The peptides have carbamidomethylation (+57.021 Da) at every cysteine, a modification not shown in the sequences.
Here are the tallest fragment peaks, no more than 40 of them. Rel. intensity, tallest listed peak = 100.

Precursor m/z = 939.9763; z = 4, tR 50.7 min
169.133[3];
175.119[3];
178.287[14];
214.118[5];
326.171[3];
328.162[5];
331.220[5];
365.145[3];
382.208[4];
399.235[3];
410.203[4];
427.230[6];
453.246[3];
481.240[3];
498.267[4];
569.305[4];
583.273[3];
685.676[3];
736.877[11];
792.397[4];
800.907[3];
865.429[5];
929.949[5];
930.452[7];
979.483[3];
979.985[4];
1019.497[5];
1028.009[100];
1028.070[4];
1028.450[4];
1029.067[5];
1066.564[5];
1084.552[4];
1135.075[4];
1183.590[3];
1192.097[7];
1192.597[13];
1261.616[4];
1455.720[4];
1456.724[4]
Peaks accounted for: 175.12 is y1 | 331.22 is y2 | 736.88 is y12^2 | 800.91 is y13^2 | 865.43 is y14^2 | 929.95 is y15^2 | 979.48 is y16^2 | 1028.01 is y17^2 | 685.68 is y17^3 | 1084.55 is y18^2 | 1135.08 is y19^2 | 1192.10 is y20^2 | 214.12 is b3 | 328.16 is b4 | 427.23 is b5 | 498.27 is b6 | 569.31 is b7 | 1261.62 is b14 | 399.24 is y6-H2O^2 | 1066.56 is y9-NH3 | 1455.72 is y12-NH3 | 792.40 is y13-NH3^2 | 1019.50 is y17-NH3^2 | 1183.59 is y20-NH3^2 | 410.20 is b5-NH3 | 481.24 is b6-NH3 | 326.17 is PVE internal | 365.15 is SNY internal | 382.21 is PGNL internal | 583.27 is PVEEQ internal | 930.45 is y15^2 isotope | 979.99 is y16^2 isotope | 1192.60 is y20^2 isotope | 1456.72 is y12-NH3 isotope
Plausible peptides:
  GGVNVAAGTGISNYINTIPVEEQPEYPGNLELERR (prob. 0.99)
Formula: C163H258N46O56
Calculated mass: 3755.8755 Da
Precursor mass error: +0.2 ppm
Matched intensity: 88%
Bonds covered: 17 of 34
Source protein: Pyruvate dehydrogenase E1 component (aceE, P0AFG9)
Location: 47-81
Taxon: Escherichia coli
Precursor neutral mass: 3755.876 Da

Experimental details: The sample derives from Escherichia coli. The sample: run type: fraction series; strain: K12; material: affinity pull-down eluate from cell lysate; genotype: SPA-tagged yacL; treatment: anti-FLAG pull-down, bait YacL; extract: sulfo-SDA crosslinked tryptic peptides, peptide size exclusion fraction; fraction: SEC fraction 06. The proteins were cleaved with trypsin. Instrument | Orbitrap Fusion Lumos.